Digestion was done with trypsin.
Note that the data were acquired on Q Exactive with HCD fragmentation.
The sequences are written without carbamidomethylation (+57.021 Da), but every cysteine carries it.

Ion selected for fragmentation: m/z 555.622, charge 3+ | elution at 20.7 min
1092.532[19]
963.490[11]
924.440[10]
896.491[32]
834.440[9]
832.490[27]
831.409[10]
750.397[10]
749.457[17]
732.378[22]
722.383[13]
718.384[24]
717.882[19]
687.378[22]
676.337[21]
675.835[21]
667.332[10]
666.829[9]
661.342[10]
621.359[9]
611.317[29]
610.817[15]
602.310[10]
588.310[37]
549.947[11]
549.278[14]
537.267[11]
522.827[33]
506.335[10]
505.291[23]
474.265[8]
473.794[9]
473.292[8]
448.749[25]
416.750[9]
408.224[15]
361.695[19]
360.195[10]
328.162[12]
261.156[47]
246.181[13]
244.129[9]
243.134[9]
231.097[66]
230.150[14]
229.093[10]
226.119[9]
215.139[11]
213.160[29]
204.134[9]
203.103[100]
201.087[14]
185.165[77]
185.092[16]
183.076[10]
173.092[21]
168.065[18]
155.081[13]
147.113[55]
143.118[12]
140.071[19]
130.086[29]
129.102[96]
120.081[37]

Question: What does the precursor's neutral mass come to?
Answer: That works out to 1663.844 Da: (m/z − 1.00728) × 3.

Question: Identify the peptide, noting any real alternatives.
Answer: TELTKEEFVNNVNK, probability 0.99

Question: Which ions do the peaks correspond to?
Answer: y1 147.113, y2 261.156, y4 474.265, y5 588.310, y6 687.378, y7 834.440, y8 963.490, y9 1092.532, y10++ 610.817, y11++ 661.342, y12++ 717.882, b2 231.097, b7 831.409, y1-H2O 129.102, y1-NH3 130.086, y2-NH3 244.129, a2 203.103, p-NH3+++ 549.947, int VNN 328.162, immonium F 120.081, y12++ 13C 718.384

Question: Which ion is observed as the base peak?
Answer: The annotation at m/z 203.103 is a2, which stands for the first 2 residues (TE), charge 1+, minus CO.

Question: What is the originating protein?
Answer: Pyrimidine-nucleoside phosphorylase (Cthe_0678, A3DD84, Acetivibrio thermocellus), residues 132 to 145.